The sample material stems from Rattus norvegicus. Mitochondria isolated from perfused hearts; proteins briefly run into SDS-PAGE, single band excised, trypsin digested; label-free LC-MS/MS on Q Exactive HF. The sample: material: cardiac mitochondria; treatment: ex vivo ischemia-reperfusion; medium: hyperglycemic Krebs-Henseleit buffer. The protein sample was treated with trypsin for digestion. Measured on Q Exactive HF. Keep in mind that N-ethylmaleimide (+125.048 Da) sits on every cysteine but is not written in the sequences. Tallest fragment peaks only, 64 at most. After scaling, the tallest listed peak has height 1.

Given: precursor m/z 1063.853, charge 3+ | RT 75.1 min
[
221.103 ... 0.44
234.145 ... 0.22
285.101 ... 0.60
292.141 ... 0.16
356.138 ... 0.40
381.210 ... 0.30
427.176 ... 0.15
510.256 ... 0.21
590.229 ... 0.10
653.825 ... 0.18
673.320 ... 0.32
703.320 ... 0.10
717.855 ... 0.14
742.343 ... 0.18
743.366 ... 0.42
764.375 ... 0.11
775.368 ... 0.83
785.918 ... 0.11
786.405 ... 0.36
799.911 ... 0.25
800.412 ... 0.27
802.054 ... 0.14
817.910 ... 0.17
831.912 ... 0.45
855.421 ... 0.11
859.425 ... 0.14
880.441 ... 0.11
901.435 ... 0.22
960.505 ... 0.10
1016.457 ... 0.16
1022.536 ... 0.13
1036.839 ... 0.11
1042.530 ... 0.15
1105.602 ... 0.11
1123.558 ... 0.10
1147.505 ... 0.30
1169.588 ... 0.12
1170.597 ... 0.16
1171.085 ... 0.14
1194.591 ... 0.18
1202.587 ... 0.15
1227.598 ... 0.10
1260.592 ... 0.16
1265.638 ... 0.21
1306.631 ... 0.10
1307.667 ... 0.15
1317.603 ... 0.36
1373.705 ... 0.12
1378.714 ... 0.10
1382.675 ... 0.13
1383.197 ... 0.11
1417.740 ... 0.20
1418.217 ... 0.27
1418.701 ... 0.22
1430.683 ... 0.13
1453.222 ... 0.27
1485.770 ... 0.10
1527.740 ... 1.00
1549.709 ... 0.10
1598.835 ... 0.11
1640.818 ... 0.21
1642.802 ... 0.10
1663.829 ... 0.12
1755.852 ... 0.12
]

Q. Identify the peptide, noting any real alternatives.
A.
- M[Oxidation]HAAYIRPGGVHQDLPLGLMDDIYEFSK | 99%

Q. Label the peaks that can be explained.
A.
mz,ion
221.103,b2-64
234.145,y2
285.101,b2
292.141,b3-64
356.138,b3
381.210,y3
427.176,b4
510.256,y4
653.825,b12^2+
673.320,y5
703.320,b6
717.855,b13^2+
764.375,y13^2+
775.368,b14^2+
786.405,y6
831.912,b15^2+
859.425,b7
880.441,b16^2+
901.435,y7
1016.457,y8
1147.505,y9
1169.588,b11
1170.597,b11 M+1
1202.587,b22^2+
1260.592,y10
1306.631,b12
1317.603,y11
1430.683,y12
1453.222,y26^2+
1527.740,y13
1640.818,y14
1755.852,y15

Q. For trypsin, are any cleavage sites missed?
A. None present.

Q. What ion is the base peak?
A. At m/z 1527.740 the ion is y13, which denotes the last 13 residues (PLGLMDDIYEFSK), charge 1+.

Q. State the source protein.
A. NADH dehydrogenase [ubiquinone] iron-sulfur protein 2, mitochondrial (Ndufs2, Q641Y2), residues 222 to 249; the same sequence is also encoded elsewhere (other genes: 1).